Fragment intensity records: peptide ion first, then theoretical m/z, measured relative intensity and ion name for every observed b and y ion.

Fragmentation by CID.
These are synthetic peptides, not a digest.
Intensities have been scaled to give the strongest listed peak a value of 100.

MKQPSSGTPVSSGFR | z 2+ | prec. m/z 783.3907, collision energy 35
260.143 7 b(2)
379.209 1 y(3)
388.201 30 b(3)
466.241 2 y(4)
541.267 5 y(11)++
553.273 7 y(5)
589.794 3 y(12)++
653.823 6 y(13)++
659.318 2 b(6)
696.335 2 b(14)++
717.870 5 y(14)++
749.394 24 y(7)
817.387 4 b(8)
850.442 3 y(8)
907.463 8 y(9)
994.495 5 y(10)
1013.508 2 b(10)
1081.527 4 y(11)
1178.580 100 y(12)
1306.639 9 y(13)
1391.662 2 b(14)

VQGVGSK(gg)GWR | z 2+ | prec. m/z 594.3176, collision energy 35
175.119 2 y(1)
228.134 27 b(2)
285.156 19 b(3)
361.198 6 y(2)
384.224 13 b(4)
402.709 9 y(6)++
418.220 20 y(3)
441.246 2 b(5)
452.243 2 y(7)++
480.754 29 y(8)++
528.278 5 b(6)
544.783 14 y(9)++
660.358 7 y(4)
747.390 12 y(5)
770.416 9 b(7)
804.411 84 y(6)
827.437 4 b(8)
903.480 10 y(7)
960.501 100 y(8)
1013.516 7 b(9)

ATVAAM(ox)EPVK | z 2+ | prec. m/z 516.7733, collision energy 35
173.092 5 b(2)
272.160 8 b(3)
343.234 24 y(3)
381.197 1 y(7)++
414.235 6 b(5)
430.731 100 y(8)++
472.277 10 y(4)
481.255 8 y(9)++
561.270 4 b(6)
619.312 21 y(5)
690.313 70 b(7)
761.386 80 y(7)
787.365 1 b(8)
860.455 26 y(8)
886.434 12 b(9)

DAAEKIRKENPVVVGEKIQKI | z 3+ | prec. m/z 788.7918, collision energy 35
258.108 2 b(3)
260.197 5 y(2)
387.151 5 b(4)
388.255 5 y(3)
456.767 5 b(8)++
501.340 5 y(4)
521.288 5 b(9)++
556.856 5 y(10)++
578.309 31 b(10)++
605.382 10 y(11)++
626.836 10 b(11)++
628.330 10 b(6)
629.434 12 y(5)
662.403 26 y(12)++
676.370 100 b(12)++
725.904 95 b(13)++
726.925 26 y(13)++
758.477 10 y(6)
775.438 52 b(14)++
803.949 12 b(15)++
815.499 33 y(7)
869.023 29 y(15)++
912.526 5 b(8)
914.567 40 y(8)
925.565 12 y(16)++
932.518 24 b(17)++
989.060 48 b(18)++
1013.635 48 y(9)
1041.569 7 b(9)
1053.089 62 b(19)++
1054.134 36 y(18)++
1089.652 2 y(19)++
1112.704 2 y(10)
1155.612 12 b(10)
1209.757 7 y(11)

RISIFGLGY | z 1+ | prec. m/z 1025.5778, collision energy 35
352.187 2 y(3)
357.224 9 b(3)
409.208 2 y(4)
470.309 12 b(4)
556.277 11 y(5)
617.377 23 b(5)
669.361 2 y(6)
674.398 28 b(6)
787.482 27 b(7)
844.504 100 b(8)
869.477 5 y(8)

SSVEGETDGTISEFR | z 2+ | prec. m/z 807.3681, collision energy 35
274.140 2 b(3)
322.187 29 y(2)
403.182 13 b(4)
451.230 22 y(3)
460.204 2 b(5)
538.262 100 y(4)
577.770 2 y(10)++
589.246 11 b(6)
606.281 1 y(11)++
651.346 36 y(5)
670.802 29 y(12)++
690.294 11 b(7)
720.336 34 y(13)++
752.394 17 y(6)
763.852 8 y(14)++
809.415 1 y(7)
862.342 5 b(9)
924.442 40 y(8)
963.390 15 b(10)
1025.490 87 y(9)
1076.474 24 b(11)
1154.532 14 y(10)
1163.506 10 b(12)
1211.554 61 y(11)
1292.549 12 b(13)
1340.596 16 y(12)
1439.665 7 y(13)

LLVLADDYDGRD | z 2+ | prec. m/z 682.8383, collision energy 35
227.175 26 b(2)
290.146 2 y(2)
326.244 36 b(3)
347.167 11 y(3)
370.646 1 y(6)++
428.159 3 y(7)++
439.328 16 b(4)
462.194 23 y(4)
463.678 5 y(8)++
510.365 30 b(5)
520.220 5 y(9)++
569.754 50 y(10)++
616.320 99 b(11)++
625.258 48 y(5)
626.296 31 y(11)++
740.285 32 y(6)
855.312 85 y(7)
903.482 25 b(8)
926.349 100 y(8)
1018.509 12 b(9)
1039.433 83 y(9)
1075.531 3 b(10)
1138.501 41 y(10)
1251.585 2 y(11)

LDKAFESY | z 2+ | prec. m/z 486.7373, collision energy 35
182.081 78 y(1)
229.118 27 b(2)
269.113 82 y(2)
357.213 13 b(3)
396.200 13 b(7)++
398.156 22 y(3)
428.250 22 b(4)
545.224 16 y(4)
575.319 53 b(5)
616.261 16 y(5)
704.361 98 b(6)
744.356 71 y(6)
791.393 100 b(7)
859.383 29 y(7)

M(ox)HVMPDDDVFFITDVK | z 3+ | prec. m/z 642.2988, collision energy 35
246.181 7 y(2)
258.109 2 b(4)++
288.174 3 y(5)++
306.635 1 b(5)++
361.208 25 y(3)
364.149 2 b(6)++
384.170 2 b(3)
421.662 2 b(7)++
435.242 54 y(7)++
462.256 25 y(4)
479.176 9 b(8)++
484.776 5 y(8)++
515.211 29 b(4)
528.710 100 b(9)++
542.290 11 y(9)++
575.340 48 y(5)
599.803 6 y(10)++
602.244 77 b(10)++
612.263 9 b(5)
675.778 55 b(11)++
705.843 9 y(12)++
722.408 60 y(6)
727.290 6 b(6)
732.320 50 b(12)++
771.363 4 y(13)++
782.844 60 b(13)++
820.897 5 y(14)++
840.358 18 b(14)++
842.317 8 b(7)
869.477 81 y(7)
889.892 45 b(15)++
957.344 22 b(8)
968.545 3 y(8)
1056.412 36 b(9)
1083.572 1 y(9)
1198.599 2 y(10)
1203.481 8 b(10)

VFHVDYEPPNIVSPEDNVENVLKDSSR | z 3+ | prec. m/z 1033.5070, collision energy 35
349.183 2 y(3)
384.203 9 b(3)
464.210 2 y(4)
483.271 4 b(4)
592.305 2 y(5)
598.298 4 b(5)
599.780 2 b(10)++
630.831 2 y(11)++
656.322 2 b(11)++
688.344 3 y(12)++
705.389 3 y(6)
749.372 2 b(13)++
761.362 7 b(6)
801.392 7 y(14)++
804.457 2 y(7)
844.908 9 y(15)++
862.420 4 b(15)++
890.404 31 b(7)
894.442 3 y(16)++
918.500 2 y(8)
950.984 2 y(17)++
987.457 1 b(8)
1008.006 4 y(18)++
1047.543 3 y(9)
1056.532 4 y(19)++
1105.058 100 y(20)++
1146.611 1 y(10)
1169.580 13 y(21)++
1197.566 1 b(21)++
1198.553 3 b(10)
1251.111 19 y(22)++
1254.108 2 b(22)++
1260.654 4 y(11)
1308.625 41 y(23)++
1311.637 2 b(11)
1358.159 18 y(24)++
1375.681 3 y(12)
1410.705 5 b(12)
1497.737 2 b(13)
1601.777 4 y(14)
1688.809 3 y(15)
1787.877 1 y(16)

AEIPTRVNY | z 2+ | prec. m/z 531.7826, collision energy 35
182.081 2 y(1)
201.087 19 b(2)
296.124 3 y(2)
314.171 24 b(3)
375.201 16 y(6)++
395.193 2 y(3)
431.743 34 y(7)++
441.246 7 b(8)++
551.294 1 y(4)
652.341 2 y(5)
668.373 3 b(6)
749.394 100 y(6)
767.441 6 b(7)
862.478 9 y(7)
881.484 4 b(8)

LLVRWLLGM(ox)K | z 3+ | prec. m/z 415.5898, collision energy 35
227.175 9 b(2)
351.170 4 y(3)
391.258 8 b(6)++
447.800 2 b(7)++
460.263 2 y(7)++
464.254 9 y(4)
509.797 100 y(8)++
566.339 8 y(9)++
668.424 2 b(5)
781.508 1 b(6)

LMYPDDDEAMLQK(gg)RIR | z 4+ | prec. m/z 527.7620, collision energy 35
175.119 1 y(1)
245.132 5 b(2)
343.725 2 y(4)++
408.195 3 b(3)
458.582 1 y(10)+++
464.296 10 y(6)++
496.924 1 y(11)+++
505.248 2 b(4)
565.335 6 y(8)++
567.618 32 y(13)+++
620.275 1 b(5)
621.972 100 y(14)+++
629.856 2 y(9)++
665.652 2 y(15)+++
687.370 1 y(10)++
735.302 1 b(6)
802.396 1 y(12)++
850.923 4 y(13)++

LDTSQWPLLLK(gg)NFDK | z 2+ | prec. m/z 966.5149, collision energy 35
330.166 2 b(3)
409.208 2 y(3)
523.251 10 y(4)
545.257 5 b(5)
552.824 1 y(8)++
601.351 3 y(9)++
694.390 4 y(10)++
731.336 20 b(6)
758.420 2 y(11)++
765.389 20 y(5)
801.936 6 y(12)++
828.389 3 b(7)
852.459 24 y(13)++
878.473 25 y(6)
893.462 4 b(14)++
909.973 10 y(14)++
941.473 6 b(8)
991.557 11 y(7)
1054.557 8 b(9)
1104.641 3 y(8)
1167.641 6 b(10)
1201.694 100 y(9)
1387.773 27 y(10)
1409.779 6 b(11)
1515.832 2 y(11)
1523.822 1 b(12)